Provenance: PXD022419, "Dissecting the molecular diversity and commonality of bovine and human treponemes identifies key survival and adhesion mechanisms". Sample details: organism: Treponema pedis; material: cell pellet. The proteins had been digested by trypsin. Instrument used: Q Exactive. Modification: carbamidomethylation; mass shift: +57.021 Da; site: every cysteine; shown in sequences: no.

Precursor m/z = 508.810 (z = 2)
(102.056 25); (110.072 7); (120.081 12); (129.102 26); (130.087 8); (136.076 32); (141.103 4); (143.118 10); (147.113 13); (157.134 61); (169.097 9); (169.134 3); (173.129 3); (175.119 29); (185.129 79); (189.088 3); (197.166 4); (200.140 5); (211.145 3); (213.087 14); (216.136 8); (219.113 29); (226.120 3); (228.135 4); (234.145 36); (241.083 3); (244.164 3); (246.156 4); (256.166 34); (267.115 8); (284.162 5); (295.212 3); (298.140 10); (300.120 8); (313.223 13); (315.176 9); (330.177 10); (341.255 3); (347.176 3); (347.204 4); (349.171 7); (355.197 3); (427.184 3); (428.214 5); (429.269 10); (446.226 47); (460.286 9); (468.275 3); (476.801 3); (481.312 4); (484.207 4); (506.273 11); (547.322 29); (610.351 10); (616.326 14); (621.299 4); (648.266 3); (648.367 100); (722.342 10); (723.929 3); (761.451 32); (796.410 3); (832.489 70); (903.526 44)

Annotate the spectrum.
y1 +R: 175.119
y2 +A: 246.156
y3 +T: 347.204
y4 +I: 460.286
y5 +S: 547.322
y6 +T: 648.367
y7 +I: 761.451
y8 +A: 832.489
y9 +A: 903.526
b2 +IA: 185.129
b3 +A: 256.166
y3-NH3: 330.177
a2: 157.134
int(TS): 189.088

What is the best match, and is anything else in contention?
IAAITSITAR (prob. 0.99)
Apparently also in the isolation window: KAIPAEEGLGLPDSK, 3+, precursor 508.95. Ions: y1 147.113, b2 200.140, y2 234.145, b3 313.223, y3 349.171, y4 446.226, b5 481.312